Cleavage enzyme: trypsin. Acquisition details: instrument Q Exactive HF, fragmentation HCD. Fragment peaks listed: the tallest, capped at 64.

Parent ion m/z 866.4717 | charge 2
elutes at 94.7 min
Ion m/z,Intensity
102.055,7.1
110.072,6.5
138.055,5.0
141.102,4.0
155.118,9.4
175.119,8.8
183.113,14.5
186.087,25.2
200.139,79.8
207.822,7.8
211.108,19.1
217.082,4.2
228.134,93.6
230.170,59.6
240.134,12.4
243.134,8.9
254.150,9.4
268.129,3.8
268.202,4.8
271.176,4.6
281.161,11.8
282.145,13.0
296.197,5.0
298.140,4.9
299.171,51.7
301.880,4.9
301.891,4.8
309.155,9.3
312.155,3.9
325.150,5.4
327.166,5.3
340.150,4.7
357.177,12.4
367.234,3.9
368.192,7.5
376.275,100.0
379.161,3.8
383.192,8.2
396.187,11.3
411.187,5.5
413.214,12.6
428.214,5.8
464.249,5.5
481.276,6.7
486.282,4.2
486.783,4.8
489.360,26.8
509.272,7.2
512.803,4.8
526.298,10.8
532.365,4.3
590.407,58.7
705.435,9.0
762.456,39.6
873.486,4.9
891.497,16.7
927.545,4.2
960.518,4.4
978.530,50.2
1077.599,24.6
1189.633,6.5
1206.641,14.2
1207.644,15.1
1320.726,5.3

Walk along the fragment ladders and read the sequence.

The precursor at m/z 866.4717, charge 2+, has a neutral mass of 1730.929 Da.

Series: y; read from: C-terminus; start: water plus a proton (19.018):
y1 376.275: +357.257 = K(+229.16)
y2 489.360: +113.085 = L/I
y3 590.407: +101.047 = T
y4 705.435: +115.028 = D
y5 762.456: +57.021 = G
y6 891.497: +129.041 = E
y7 978.530: +87.033 = S
y8 1077.599: +99.069 = V
y9 1206.641: +129.042 = E
Remainder from the last y ion to MH+: 525.30 = an unassigned stretch

The b ladder begins at 1.007 (a proton) and is read from the N-terminus:
b2 228.134: +227.127 = possibly A + R, or L/I + N, or Q + V
b3 299.171: +71.037 = A
b4 413.214: +114.043 = N
b5 526.298: +113.084 = L/I

Combined: <227.127>ANLEVSEGDTLK(tmt). These steps give only the mass of each gap. Each L may be isoleucine.

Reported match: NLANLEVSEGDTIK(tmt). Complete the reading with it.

227.127 = NL (calculated 227.127)
Its calculated mass is 1730.925 Da, and the precursor gives 1730.929.

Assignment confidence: very strong, 99%
Fragment ions: 102.055 is immonium E; 186.087 is int AN; 200.139 is a2; 211.108 is b2-NH3; 217.082 is int SE; 228.134 is b2; 230.170 is tag ion; 243.134 is int LE; 271.176 is a3; 281.161 is b3-H2O; 282.145 is b3-NH3; 299.171 is b3; 357.177 is int NLE; 376.275 is y1; 396.187 is b4-NH3; 413.214 is b4; 428.214 is int ANLE; 489.360 is y2; 509.272 is b5-NH3; 526.298 is b5; 590.407 is y3; 705.435 is y4; 762.456 is y5; 873.486 is y6-H2O; 891.497 is y6; 960.518 is y7-H2O; 978.530 is y7; 1077.599 is y8; 1206.641 is y9; 1207.644 is y9 isotope